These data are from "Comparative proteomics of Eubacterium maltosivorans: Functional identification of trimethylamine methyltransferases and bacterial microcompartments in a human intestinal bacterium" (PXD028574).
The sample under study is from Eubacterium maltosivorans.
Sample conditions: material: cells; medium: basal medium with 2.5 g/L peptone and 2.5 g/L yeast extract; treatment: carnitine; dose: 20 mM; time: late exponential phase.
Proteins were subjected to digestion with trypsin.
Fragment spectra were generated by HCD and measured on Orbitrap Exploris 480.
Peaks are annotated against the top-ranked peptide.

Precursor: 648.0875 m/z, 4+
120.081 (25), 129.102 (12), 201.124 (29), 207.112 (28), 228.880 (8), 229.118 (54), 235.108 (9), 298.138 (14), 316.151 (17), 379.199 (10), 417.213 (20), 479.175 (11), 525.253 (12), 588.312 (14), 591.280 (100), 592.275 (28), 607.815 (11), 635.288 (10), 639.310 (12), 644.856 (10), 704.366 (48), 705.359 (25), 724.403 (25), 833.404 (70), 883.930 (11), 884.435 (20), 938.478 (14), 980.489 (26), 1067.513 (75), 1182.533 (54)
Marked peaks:
F immonium	120.08
y1-H2O	129.10
b10(2+)	588.31
y10(2+)	607.82
b5	635.29
b11(2+)	644.86
y6	724.40
b15(2+)	883.93
b15(2+) iso1	884.44
y8	938.48
Candidate peptides:
- RPDHEIKGEIISFEDVSFNTKK (prob. 0.90)
Modified residues: none
Molecular formula: C115H181N31O37
Monoisotopic mass: 2588.3235 Da
Mass error: -1.0 ppm
Explained intensity: 19%
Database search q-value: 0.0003
Protein match: Stage 0 sporulation protein A homolog (CPZ25_001670, A0A4P9C3X5)
Position in protein: 118-139
Species: Eubacterium maltosivorans
Neutral mass: 2588.321 Da
Likely also present: IDSFELPDMTK [z=2] - b2 229.12, b3 316.15, y3 379.20, y5 591.28, y6 704.37, y7 833.40, y9 1067.51, y10 1182.53